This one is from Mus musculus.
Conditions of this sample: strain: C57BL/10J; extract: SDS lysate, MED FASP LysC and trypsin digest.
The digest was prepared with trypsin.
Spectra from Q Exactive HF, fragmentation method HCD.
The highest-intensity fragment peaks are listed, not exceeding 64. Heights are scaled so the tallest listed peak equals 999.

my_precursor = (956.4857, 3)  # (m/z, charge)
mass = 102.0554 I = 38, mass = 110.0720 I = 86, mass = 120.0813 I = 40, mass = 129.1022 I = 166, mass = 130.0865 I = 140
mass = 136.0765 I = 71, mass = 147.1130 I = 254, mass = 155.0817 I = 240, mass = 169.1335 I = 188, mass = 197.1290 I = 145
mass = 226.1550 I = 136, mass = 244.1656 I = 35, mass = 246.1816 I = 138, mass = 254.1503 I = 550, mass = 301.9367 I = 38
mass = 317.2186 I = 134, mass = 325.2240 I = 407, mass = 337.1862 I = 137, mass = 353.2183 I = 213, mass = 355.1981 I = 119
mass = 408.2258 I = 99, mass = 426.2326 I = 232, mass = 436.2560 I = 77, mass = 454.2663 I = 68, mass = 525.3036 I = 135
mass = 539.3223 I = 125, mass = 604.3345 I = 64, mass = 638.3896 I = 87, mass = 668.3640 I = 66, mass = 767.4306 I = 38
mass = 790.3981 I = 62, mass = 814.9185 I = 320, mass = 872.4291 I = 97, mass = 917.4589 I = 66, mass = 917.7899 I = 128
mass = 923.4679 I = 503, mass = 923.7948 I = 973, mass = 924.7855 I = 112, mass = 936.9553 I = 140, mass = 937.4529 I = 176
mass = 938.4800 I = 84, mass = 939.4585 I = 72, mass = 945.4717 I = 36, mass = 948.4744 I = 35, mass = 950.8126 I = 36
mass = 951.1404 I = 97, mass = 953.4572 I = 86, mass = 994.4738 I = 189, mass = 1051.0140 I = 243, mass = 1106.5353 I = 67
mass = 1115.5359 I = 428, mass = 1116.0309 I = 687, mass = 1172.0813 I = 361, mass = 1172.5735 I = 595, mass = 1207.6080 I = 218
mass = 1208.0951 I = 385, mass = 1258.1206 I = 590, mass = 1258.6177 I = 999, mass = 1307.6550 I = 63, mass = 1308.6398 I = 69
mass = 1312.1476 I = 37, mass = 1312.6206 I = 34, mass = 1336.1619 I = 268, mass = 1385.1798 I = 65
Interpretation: VPGVTAIELDEDTGTFRIYGESAEAVK
Est. probability: 99%
Alternatives: none in contention
Chemical formula: C126H199N31O45; Intensity explained: 87%; Bond coverage: 18 of 26; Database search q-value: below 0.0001; Taxon: Mus musculus; Measured neutral mass: 2866.435 Da; Order not fixed by the main ion series: T13-I18, G20-E21, S22-E24
Peak labels: 102.0554 -> imm E, 120.0813 -> imm F, 129.1022 -> y1-H2O, 130.0865 -> y1-NH3, 136.0765 -> imm Y, 147.1130 -> y1, 155.0817 -> internal PG, 169.1335 -> a2, 197.1290 -> b2, 226.1550 -> a3, 246.1816 -> y2, 254.1503 -> b3, 317.2186 -> y3, 325.2240 -> a4, 353.2183 -> b4, 355.1981 -> internal PGVT, 426.2326 -> internal PGVTA, 436.2560 -> b5-H2O, 454.2663 -> b5, 525.3036 -> b6, 539.3223 -> internal PGVTAI, 604.3345 -> y6, 638.3896 -> b7, 767.4306 -> b8, 790.3981 -> y8, 814.9185 -> y15 2+, 872.4291 -> y16 2+, 923.4679 -> y26 3+, 923.7948 -> y26 3+ isotope, 936.9553 -> y17 2+, 937.4529 -> y17 2+ isotope, 950.8126 -> parent-NH3 3+, 951.1404 -> parent-NH3 3+ isotope, 953.4572 -> y9, 994.4738 -> y18 2+, 1051.0140 -> y19 2+, 1106.5353 -> y20-H2O 2+, 1115.5359 -> y20 2+, 1116.0309 -> y20 2+ isotope, 1172.0813 -> y21 2+, 1172.5735 -> y21 2+ isotope, 1207.6080 -> y22 2+, 1258.1206 -> y23 2+, 1258.6177 -> y23 2+ isotope, 1307.6550 -> y24 2+, 1336.1619 -> y25 2+